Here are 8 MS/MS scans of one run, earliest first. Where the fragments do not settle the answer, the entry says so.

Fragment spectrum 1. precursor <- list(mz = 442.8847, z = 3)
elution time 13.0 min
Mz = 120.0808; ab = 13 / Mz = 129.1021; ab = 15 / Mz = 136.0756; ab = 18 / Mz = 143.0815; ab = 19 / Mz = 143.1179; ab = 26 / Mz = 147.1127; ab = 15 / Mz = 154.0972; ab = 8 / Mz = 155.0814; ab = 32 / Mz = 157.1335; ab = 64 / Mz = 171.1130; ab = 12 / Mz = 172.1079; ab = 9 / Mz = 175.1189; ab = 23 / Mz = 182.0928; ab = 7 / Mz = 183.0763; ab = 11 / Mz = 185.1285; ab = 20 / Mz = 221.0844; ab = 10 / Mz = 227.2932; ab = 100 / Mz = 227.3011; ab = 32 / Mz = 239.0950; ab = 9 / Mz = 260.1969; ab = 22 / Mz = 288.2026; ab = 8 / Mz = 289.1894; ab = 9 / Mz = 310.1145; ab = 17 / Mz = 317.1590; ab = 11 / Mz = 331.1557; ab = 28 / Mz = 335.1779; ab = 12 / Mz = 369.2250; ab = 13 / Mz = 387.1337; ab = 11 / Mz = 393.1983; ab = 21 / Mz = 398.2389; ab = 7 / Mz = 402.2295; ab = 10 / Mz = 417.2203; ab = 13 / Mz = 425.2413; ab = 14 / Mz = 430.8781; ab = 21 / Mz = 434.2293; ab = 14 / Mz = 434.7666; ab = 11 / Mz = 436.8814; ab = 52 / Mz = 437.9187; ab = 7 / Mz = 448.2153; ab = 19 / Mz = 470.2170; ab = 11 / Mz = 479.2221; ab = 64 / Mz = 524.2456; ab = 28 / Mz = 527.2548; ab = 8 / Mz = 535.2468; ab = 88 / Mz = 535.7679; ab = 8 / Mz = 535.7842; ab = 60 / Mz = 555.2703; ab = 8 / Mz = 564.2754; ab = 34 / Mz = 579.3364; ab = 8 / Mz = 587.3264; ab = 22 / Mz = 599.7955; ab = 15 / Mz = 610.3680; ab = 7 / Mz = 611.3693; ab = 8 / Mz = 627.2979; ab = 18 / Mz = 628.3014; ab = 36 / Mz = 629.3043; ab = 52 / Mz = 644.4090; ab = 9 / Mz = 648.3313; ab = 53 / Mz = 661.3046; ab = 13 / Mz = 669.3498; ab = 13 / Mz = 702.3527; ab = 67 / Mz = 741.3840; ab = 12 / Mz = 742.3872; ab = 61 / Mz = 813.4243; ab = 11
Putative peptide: unassigned
Observed mass: 1325.632 Da

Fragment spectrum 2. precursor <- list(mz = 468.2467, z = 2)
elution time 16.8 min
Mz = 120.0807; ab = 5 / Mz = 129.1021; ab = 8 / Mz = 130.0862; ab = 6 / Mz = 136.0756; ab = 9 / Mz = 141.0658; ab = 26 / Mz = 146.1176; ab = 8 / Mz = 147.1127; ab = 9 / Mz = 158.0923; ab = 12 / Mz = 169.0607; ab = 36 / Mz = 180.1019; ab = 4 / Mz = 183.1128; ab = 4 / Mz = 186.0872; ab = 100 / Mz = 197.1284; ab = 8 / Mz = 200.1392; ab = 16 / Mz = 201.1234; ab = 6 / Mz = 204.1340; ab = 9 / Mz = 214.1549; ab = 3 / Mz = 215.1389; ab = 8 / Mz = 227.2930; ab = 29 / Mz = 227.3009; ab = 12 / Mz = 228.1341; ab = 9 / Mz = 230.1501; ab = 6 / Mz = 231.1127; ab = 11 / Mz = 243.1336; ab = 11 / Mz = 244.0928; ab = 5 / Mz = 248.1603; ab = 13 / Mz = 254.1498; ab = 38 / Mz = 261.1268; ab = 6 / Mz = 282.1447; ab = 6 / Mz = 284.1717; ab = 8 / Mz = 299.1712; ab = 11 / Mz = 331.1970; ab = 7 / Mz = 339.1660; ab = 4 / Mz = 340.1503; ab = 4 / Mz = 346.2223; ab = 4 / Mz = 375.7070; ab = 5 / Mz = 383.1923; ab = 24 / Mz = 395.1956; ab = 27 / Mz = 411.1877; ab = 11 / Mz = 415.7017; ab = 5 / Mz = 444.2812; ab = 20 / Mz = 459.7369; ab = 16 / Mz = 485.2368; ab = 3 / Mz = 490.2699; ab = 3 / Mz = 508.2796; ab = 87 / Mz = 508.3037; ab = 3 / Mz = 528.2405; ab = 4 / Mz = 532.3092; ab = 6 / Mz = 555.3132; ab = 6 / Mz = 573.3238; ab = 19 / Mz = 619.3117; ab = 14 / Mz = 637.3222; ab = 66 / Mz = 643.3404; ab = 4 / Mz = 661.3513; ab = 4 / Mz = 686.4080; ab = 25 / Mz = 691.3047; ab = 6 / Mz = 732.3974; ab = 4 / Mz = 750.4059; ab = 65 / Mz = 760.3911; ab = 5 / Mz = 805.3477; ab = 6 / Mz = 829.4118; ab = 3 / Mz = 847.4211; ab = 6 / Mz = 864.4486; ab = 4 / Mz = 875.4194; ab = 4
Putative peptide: ANLEIM(ox)TK - 99%
Theoretical neutral mass: 934.4794 Da | Mass error: -0.6 ppm | Explained intensity: 69% | Taxon: Homo sapiens | Observed mass: 934.479 Da | Order not shown by the fragments: none
Peak identities: y1-H2O = 129.1021; y1-NH3 = 130.0862; y1 = 147.1127; a2 = 158.0923; b2-NH3 = 169.0607; b2 = 186.0872; int(NL-CO) = 200.1392; int(LE-CO) = 215.1389; int(NL) = 228.1341; y2-H2O = 230.1501; int(LE) = 243.1336; y2 = 248.1603; int(IM(ox)) = 261.1268; b3-NH3 = 282.1447; b3 = 299.1712; y3-CH4SO = 331.1970; y6^2 = 375.7070; y3 = 395.1956; b4-NH3 = 411.1877; y4-CH4SO = 444.2812; precursor-NH3^2 = 459.7369; y4-H2O = 490.2699; y4 = 508.2796; y5-CH4SO = 573.3238; y5-H2O = 619.3117; y5 = 637.3222; y6-CH4SO = 686.4080; y6-H2O = 732.3974; y6 = 750.4059; y7-NH3 = 847.4211; y7 = 864.4486
Another precursor seems to contribute: QLNEINYEDHK [z=3] - y2 = 284.1717; b4 = 485.2368; y4 = 528.2405; y5 = 691.3047; y6 = 805.3477; b7 = 875.4194

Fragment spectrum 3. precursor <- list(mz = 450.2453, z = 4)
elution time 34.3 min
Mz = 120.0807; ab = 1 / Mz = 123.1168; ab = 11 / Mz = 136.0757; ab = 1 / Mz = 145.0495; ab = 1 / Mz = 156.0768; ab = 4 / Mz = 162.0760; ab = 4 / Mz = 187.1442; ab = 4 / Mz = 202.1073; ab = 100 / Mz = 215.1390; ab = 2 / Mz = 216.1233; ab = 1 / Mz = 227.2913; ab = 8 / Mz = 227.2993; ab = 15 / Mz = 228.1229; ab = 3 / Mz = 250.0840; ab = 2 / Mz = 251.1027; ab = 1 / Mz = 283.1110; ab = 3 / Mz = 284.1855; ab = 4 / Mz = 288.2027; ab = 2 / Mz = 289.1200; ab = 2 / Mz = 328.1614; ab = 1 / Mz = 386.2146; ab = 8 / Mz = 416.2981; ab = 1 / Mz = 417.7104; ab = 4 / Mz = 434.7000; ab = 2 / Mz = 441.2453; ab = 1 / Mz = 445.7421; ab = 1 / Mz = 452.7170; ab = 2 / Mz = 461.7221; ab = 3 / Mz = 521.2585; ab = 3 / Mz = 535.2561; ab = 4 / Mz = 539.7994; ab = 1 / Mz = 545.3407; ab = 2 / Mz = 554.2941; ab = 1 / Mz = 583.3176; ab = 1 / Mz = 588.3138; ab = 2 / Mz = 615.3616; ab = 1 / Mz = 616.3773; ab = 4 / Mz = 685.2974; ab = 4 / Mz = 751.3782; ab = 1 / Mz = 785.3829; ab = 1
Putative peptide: ERLPSHSDFLAELRK - 90%
Theoretical neutral mass: 1796.9533 Da | Mass error: -0.7 ppm | Explained intensity: 10% | Taxon: Homo sapiens | Observed mass: 1796.952 Da | Order not shown by the fragments: E1-S5, S7-D8, L13-K15
Peak identities: immonium F = 120.0807; y3 = 416.2981; precursor-H2O^4 = 445.7421; b8-H2O^2 = 452.7170; b8^2 = 461.7221; b9^2 = 535.2561; y9^2 = 539.7994; y4 = 545.3407; b5 = 583.3176; y5 = 616.3773

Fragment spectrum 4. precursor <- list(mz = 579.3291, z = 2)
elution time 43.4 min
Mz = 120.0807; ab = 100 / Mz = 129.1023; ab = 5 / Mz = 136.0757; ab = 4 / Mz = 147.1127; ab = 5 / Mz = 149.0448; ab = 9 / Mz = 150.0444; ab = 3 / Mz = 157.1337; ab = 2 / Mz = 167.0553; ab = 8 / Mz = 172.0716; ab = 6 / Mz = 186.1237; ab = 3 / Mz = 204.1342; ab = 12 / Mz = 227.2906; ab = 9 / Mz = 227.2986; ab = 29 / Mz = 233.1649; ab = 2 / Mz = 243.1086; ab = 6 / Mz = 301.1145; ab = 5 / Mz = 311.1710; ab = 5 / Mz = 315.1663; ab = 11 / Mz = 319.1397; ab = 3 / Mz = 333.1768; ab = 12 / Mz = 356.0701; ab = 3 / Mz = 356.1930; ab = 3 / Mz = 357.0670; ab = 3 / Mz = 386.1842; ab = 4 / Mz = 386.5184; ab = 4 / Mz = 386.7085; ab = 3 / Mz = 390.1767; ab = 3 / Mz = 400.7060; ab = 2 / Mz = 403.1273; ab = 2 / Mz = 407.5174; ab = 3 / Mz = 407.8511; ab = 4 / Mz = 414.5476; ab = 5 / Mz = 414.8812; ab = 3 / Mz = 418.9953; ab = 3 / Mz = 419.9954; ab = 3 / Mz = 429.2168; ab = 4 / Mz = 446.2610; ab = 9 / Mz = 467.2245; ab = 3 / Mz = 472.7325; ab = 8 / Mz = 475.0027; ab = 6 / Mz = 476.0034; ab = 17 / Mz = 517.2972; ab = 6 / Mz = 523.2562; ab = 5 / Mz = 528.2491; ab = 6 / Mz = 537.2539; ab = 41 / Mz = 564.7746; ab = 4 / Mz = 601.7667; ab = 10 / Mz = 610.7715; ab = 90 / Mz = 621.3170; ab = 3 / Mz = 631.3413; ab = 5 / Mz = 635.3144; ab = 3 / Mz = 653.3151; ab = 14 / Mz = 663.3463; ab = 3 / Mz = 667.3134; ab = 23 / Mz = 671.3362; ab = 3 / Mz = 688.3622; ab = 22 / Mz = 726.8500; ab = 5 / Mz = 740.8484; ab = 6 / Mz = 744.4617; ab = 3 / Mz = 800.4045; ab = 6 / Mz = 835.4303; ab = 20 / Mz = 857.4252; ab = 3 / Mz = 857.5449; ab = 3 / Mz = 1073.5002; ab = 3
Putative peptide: NGEILQISVGK - 90%
Theoretical neutral mass: 1156.6452 Da | Mass error: -1.3 ppm | Explained intensity: 7% | Taxon: Homo sapiens | Observed mass: 1156.644 Da | Order not shown by the fragments: N1-G2, L5-V9
Peak identities: y1-H2O = 129.1023; y1 = 147.1127; b2 = 172.0716; y2-H2O = 186.1237; y2 = 204.1342; b3 = 301.1145; y7 = 744.4617; y8 = 857.5449

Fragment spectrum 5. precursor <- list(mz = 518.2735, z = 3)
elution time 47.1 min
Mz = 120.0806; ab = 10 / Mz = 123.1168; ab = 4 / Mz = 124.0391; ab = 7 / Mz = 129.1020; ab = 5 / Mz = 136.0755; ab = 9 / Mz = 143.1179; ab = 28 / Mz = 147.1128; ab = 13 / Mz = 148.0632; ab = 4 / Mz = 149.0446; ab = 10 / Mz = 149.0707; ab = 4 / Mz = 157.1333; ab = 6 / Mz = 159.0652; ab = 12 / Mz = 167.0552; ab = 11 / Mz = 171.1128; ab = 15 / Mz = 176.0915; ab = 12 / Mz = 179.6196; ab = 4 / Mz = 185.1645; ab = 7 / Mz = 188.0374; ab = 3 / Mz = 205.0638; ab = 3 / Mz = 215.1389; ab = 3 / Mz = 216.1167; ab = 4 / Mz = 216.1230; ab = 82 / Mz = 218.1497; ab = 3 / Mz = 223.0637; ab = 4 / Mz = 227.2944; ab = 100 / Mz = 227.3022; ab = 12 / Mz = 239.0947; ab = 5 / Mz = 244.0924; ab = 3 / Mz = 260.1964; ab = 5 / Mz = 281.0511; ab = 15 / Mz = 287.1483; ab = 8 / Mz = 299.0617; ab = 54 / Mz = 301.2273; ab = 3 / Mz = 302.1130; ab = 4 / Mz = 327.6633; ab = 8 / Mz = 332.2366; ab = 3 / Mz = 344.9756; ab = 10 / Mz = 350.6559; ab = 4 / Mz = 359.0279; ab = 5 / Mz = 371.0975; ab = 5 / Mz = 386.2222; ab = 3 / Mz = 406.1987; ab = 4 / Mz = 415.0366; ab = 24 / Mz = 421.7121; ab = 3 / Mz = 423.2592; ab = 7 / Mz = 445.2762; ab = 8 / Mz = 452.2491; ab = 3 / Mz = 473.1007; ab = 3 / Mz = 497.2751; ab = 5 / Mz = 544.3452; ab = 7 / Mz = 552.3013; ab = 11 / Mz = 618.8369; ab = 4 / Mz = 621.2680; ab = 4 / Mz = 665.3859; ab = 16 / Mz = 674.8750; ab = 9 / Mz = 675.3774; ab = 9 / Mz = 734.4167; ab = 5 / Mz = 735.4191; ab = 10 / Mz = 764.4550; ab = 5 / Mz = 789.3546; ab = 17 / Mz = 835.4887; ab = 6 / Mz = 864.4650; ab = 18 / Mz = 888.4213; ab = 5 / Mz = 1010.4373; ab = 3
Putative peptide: GM(ox)LREDAVLEYLK - 99%
Theoretical neutral mass: 1551.7967 Da | Mass error: +1.3 ppm | Explained intensity: 18% | Taxon: Homo sapiens | Observed mass: 1551.799 Da | Order not shown by the fragments: G1-M2, L3-D6
Peak identities: y1-H2O = 129.1020; immonium Y = 136.0755; y1 = 147.1128; b2 = 205.0638; y2 = 260.1964; b6-H2O^2 = 350.6559; y3 = 423.2592; y4 = 552.3013; y5 = 665.3859; y11^2 = 674.8750; y11^2 isotope = 675.3774; y6 = 764.4550; b7 = 789.3546; y7 = 835.4887; b8 = 888.4213

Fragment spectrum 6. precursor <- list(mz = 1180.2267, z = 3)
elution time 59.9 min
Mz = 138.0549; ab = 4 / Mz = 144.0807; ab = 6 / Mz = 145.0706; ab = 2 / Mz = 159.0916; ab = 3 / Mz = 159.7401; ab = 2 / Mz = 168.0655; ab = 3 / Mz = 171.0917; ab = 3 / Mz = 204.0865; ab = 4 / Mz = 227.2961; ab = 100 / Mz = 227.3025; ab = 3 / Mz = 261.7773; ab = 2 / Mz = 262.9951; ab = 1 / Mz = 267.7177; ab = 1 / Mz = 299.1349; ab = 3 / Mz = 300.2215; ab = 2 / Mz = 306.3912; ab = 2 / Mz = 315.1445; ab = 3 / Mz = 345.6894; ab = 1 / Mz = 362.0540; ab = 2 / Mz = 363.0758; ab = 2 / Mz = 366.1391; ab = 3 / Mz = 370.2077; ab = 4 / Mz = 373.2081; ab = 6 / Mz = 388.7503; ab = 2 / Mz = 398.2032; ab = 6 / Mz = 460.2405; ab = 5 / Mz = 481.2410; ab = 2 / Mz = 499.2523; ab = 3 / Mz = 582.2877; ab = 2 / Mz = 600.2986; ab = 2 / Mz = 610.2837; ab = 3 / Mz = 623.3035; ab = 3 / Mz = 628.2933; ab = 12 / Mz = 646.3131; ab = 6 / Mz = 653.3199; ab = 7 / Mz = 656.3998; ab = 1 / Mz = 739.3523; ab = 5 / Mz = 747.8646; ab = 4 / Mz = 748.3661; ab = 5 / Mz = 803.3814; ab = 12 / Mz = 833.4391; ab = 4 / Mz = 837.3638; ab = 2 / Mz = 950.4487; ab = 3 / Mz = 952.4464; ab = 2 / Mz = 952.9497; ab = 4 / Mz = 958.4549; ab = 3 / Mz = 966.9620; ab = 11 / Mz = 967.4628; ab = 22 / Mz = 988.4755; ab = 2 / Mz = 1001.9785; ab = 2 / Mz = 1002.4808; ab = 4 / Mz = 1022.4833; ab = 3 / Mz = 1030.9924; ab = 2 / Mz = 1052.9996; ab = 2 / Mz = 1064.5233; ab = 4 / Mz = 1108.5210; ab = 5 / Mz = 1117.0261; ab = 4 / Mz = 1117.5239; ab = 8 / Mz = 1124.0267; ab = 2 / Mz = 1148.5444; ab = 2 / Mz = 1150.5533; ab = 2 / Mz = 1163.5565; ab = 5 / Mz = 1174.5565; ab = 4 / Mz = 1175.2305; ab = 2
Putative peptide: no peptide assigned
Observed mass: 3537.658 Da

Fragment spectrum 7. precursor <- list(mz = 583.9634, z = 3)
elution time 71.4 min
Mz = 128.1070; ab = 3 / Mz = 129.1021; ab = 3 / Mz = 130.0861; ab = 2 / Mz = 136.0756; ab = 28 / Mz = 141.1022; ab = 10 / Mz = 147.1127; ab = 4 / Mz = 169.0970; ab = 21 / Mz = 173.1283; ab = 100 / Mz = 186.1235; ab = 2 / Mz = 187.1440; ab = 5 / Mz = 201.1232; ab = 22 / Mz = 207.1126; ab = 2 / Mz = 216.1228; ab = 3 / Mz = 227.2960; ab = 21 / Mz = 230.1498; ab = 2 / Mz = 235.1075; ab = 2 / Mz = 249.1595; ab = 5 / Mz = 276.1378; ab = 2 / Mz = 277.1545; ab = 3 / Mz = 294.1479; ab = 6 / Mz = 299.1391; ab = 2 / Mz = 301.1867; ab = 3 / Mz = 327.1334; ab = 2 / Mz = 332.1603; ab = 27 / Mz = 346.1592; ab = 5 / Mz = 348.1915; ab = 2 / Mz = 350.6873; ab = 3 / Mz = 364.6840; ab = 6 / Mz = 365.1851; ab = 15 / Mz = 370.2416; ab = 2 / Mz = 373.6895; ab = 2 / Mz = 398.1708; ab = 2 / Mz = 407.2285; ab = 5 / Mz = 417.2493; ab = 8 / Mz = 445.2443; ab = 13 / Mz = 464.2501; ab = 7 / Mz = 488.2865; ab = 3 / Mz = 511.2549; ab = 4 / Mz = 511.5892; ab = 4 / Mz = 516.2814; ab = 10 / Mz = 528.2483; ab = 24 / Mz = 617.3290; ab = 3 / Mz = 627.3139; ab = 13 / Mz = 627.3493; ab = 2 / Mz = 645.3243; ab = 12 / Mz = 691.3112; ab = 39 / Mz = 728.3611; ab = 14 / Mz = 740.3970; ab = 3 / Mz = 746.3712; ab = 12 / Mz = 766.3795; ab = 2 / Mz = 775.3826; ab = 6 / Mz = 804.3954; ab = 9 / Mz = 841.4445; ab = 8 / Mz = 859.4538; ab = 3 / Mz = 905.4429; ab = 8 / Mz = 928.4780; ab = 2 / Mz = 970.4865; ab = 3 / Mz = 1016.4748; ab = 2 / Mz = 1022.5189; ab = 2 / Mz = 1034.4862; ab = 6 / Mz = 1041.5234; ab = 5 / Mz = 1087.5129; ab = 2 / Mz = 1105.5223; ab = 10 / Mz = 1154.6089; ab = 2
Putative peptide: SIPAYLAETLYYAM(ox)K - 99%
Theoretical neutral mass: 1748.8695 Da | Mass error: -0.7 ppm | Explained intensity: 82% | Taxon: Homo sapiens | Observed mass: 1748.868 Da | Order not shown by the fragments: S1-I2, P3-L6
Peak identities: y1-H2O = 129.1021; y1-NH3 = 130.0861; immonium Y = 136.0756; int(PA-CO) = 141.1022; y1 = 147.1127; int(PA) = 169.0970; a2 = 173.1283; b2 = 201.1232; int(AY-CO) = 207.1126; y2-CH4SO = 230.1498; int(AY) = 235.1075; int(YL-CO) = 249.1595; y2-H2O = 276.1378; int(YL) = 277.1545; y2 = 294.1479; int(YY-CO) = 299.1391; y3-CH4SO = 301.1867; int(YY) = 327.1334; int(PAY) = 332.1603; y5^2 = 346.1592; int(AYL) = 348.1915; y3 = 365.1851; int(YYA) = 398.1708; int(IPAY) = 445.2443; y4-CH4SO = 464.2501; int(LYYA) = 511.2549; int(PAYLA) = 516.2814; y4 = 528.2483; y5-CH4SO = 627.3139; b6-H2O = 627.3493; int(PAYLAE) = 645.3243; y5 = 691.3112; y6-CH4SO = 740.3970; y13-H2O^2 = 766.3795; y13^2 = 775.3826; y6 = 804.3954; y7-CH4SO = 841.4445; y7 = 905.4429; b9-H2O = 928.4780; y8-CH4SO = 970.4865; y8-H2O = 1016.4748; y8 = 1034.4862; y9-CH4SO = 1041.5234; y9-H2O = 1087.5129; y9 = 1105.5223; y10-CH4SO = 1154.6089

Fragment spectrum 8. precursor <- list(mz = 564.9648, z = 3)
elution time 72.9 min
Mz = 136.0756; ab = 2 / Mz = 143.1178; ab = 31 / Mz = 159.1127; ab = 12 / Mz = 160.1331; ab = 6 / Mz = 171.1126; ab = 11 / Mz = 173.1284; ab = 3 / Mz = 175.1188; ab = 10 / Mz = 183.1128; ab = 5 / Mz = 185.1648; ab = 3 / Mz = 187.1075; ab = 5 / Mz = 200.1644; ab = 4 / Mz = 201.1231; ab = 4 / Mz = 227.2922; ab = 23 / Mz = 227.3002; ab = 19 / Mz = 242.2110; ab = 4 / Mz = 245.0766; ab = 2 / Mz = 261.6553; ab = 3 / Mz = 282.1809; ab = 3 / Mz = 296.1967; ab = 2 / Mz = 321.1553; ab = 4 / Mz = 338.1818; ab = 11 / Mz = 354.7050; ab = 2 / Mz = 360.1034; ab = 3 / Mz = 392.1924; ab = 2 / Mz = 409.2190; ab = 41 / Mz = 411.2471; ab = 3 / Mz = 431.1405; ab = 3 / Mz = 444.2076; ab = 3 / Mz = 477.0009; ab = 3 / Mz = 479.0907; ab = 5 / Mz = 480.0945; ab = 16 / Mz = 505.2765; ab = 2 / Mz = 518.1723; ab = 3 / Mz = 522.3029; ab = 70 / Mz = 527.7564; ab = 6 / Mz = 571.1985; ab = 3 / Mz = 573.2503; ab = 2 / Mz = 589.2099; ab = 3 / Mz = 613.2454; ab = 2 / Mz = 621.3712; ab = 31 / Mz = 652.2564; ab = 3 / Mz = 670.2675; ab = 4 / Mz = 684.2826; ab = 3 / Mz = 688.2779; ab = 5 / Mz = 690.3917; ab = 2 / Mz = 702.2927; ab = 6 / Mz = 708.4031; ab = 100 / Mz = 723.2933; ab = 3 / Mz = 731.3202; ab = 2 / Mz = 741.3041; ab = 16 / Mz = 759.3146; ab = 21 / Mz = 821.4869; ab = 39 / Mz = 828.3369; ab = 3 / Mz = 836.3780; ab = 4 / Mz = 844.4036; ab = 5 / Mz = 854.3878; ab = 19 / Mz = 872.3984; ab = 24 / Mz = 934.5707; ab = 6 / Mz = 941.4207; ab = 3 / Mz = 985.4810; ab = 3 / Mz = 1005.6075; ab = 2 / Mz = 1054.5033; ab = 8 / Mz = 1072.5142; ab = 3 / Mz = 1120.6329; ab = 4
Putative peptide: GLGTDEDAIISVLAYR - 99%
Theoretical neutral mass: 1691.8730 Da | Mass error: -0.3 ppm | Explained intensity: 80% | Taxon: Homo sapiens | Observed mass: 1691.873 Da | Order not shown by the fragments: G1-L2, G3-D5
Peak identities: immonium Y = 136.0756; a2 = 143.1178; int(SV-CO) = 159.1127; b2 = 171.1126; int(IS-CO) = 173.1284; y1 = 175.1188; int(IS-H2O) = 183.1128; int(SV) = 187.1075; int(IS) = 201.1231; int(DE) = 245.0766; y4^2 = 261.6553; y2-NH3 = 321.1553; y2 = 338.1818; y6^2 = 354.7050; int(DED) = 360.1034; y3-NH3 = 392.1924; y3 = 409.2190; y7^2 = 411.2471; int(DEDA) = 431.1405; b5 = 444.2076; y4-NH3 = 505.2765; y4 = 522.3029; b6 = 573.2503; y5 = 621.3712; b7-H2O = 670.2675; b7 = 688.2779; y6-H2O = 690.3917; y6 = 708.4031; a8 = 731.3202; b8-H2O = 741.3041; b8 = 759.3146; y7 = 821.4869; a9 = 844.4036; b9-H2O = 854.3878; b9 = 872.3984; y8 = 934.5707; b10 = 985.4810; y9 = 1005.6075; b11-H2O = 1054.5033; b11 = 1072.5142; y10 = 1120.6329

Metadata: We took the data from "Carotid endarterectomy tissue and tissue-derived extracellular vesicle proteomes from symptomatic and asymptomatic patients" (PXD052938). The sample is from Homo sapiens. Peptides were generated by digestion with trypsin. Instrument: Orbitrap Exploris 480, HCD.